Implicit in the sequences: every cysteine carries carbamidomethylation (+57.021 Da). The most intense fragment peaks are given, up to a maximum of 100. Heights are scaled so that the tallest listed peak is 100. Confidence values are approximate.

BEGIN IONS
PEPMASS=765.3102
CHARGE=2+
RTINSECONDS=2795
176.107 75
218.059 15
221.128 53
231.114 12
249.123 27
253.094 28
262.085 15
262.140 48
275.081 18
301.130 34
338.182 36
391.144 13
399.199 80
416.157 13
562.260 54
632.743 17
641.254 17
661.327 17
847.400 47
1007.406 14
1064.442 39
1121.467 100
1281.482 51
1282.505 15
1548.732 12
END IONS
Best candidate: FTCGGCGEVYHDK, 0.99
PTMs: only the fixed ones; Calculated mass: 1528.6075 Da; Error: -1.1 ppm; Matched intensity: 84%; Protein match: Adenylate kinase (adk-1, Q5LW36); Measured neutral mass: 1528.606 Da; Order taken from the database: F1-T2, G7-E8, D12-K13
Peak annotations: {"218.059": "int. CG", "221.128": "a2", "231.114": "b2-H2O", "249.123": "b2", "253.094": "int. HD", "262.085": "int. TC", "262.140": "y2", "275.081": "int. CGG", "301.130": "int. YH", "391.144": "b3-H2O", "399.199": "y3", "416.157": "int. YHD", "562.260": "y4", "632.743": "y11-NH3++", "641.254": "y11++", "661.327": "y5", "847.400": "y7", "1007.406": "y8", "1064.442": "y9", "1121.467": "y10", "1281.482": "y11"}

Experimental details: Species in the dataset: Alteromonas macleodii and Ruegeria pomeroyi DSS-3. Recorded for this sample: strain: DSS-3; material: cells; medium: acetate. Protein cleavage by trypsin. Acquisition instrument: Orbitrap Fusion.